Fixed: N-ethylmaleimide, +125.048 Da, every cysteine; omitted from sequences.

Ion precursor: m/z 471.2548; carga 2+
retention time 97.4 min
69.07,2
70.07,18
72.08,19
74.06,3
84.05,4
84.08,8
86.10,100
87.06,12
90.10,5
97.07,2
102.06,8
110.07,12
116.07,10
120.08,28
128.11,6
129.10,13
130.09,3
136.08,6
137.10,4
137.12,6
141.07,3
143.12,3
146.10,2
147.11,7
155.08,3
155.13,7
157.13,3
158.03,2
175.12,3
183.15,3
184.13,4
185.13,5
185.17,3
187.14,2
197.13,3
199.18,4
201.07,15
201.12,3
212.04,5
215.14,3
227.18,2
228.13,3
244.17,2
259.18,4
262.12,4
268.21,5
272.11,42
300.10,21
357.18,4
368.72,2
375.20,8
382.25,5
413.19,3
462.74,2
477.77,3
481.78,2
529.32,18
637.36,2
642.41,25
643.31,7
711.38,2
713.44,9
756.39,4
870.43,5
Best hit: CAIFNIK[+8.0142]
Certainty: 0.99
Runners-up: none close
Formula: C37[13C]6H68N8[15N]2O11S
Precursor mass error: +2.0 ppm
Explained intensity: 60%
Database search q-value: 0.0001
Protein's organism: Drosophila melanogaster
Order taken from the database: none
Peak labels:
155.13,y1 +K[+8.0142]
268.21,y2 +I
382.25,y3 +N
529.32,y4 +F
642.41,y5 +I
713.44,y6 +A
300.10,b2 +CA
413.19,b3 +I
137.12,y1-H2O
201.07,a1
272.11,a2
462.74,precursor-NH3++
157.13,internal AI-CO
185.13,internal AI
228.13,internal NI
262.12,internal FN
375.20,internal IFN
86.10,L/I immonium
87.06,N immonium
120.08,F immonium

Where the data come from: The biological material was derived from Drosophila melanogaster. Recorded for this sample: strain: S2R+; material: cells; silac mix: Hakai knockdown (heavy) vs lacZ control knockdown (light), forward. Protein digestion was performed with trypsin. Acquisition details: instrument Q Exactive Plus, fragmentation HCD.